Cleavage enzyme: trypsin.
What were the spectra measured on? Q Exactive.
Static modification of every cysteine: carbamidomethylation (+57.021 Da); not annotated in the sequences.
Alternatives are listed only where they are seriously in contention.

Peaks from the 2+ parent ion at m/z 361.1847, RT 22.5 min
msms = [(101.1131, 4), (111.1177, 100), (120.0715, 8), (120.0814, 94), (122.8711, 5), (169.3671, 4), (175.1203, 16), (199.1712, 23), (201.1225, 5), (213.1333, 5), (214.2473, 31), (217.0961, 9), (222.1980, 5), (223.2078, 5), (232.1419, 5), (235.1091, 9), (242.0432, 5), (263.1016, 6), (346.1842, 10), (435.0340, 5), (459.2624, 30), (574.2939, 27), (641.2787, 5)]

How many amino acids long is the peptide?
Peptide length = 7 residues.

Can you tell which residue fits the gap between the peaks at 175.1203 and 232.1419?
A gap of 57.0216 fits glycine (G), residue mass 57.0215.

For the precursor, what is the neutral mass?
720.355 Da, calculated as (m/z − 1.00728) × 2.

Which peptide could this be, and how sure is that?
FSPASGR, strong

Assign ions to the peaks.
y(1) +R at 175.12, y(2) +G at 232.14, y(6) at 574.29, b(2) +FS at 235.11, b(2)-H2O at 217.10, immonium F at 120.08

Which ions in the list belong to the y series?
y1, y2 and y6.

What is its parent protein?
ABC transporter ATP-binding protein (CAB90_01652, A0A2I7W6K0), residues 250 to 256; it is shared, with other genes numbering 2.

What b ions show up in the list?
b2.